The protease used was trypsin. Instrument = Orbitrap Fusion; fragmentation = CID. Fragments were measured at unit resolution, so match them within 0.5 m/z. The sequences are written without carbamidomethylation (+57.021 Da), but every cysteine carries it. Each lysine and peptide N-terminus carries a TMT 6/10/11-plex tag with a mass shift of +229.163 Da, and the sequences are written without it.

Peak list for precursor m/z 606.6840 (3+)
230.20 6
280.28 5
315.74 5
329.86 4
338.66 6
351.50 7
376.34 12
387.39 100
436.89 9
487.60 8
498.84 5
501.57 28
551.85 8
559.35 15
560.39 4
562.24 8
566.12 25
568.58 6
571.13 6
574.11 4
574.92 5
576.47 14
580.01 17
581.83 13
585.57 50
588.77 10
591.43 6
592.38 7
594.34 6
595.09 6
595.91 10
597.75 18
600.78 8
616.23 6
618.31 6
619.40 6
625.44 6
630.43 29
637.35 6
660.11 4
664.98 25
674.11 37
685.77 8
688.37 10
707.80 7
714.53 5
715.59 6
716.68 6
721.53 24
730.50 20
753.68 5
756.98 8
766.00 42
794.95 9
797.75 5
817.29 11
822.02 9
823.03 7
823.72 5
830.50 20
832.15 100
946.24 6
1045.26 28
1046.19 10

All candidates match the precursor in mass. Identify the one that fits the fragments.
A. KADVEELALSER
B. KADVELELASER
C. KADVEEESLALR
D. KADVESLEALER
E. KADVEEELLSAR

C
How many b and y ions does each candidate match? 13 for A, 11 for B, 17 for C, 10 for D and 14 for E.

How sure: 0.99
Annotated peaks:
- 280.28: y5++
- 329.86: b2++
- 387.39: b3++
- 436.89: b4++
- 501.57: b5++
- 559.35: y5+ or a1+
- 566.12: b6++
- 600.78: prec-H2O+++
- 616.23: y11++
- 630.43: b7++ or a2+
- 664.98: b8-H2O++
- 674.11: b8++
- 688.37: y6+
- 721.53: b9-H2O++
- 730.50: b9++
- 756.98: b10-H2O++
- 766.00: b10++
- 817.29: y7+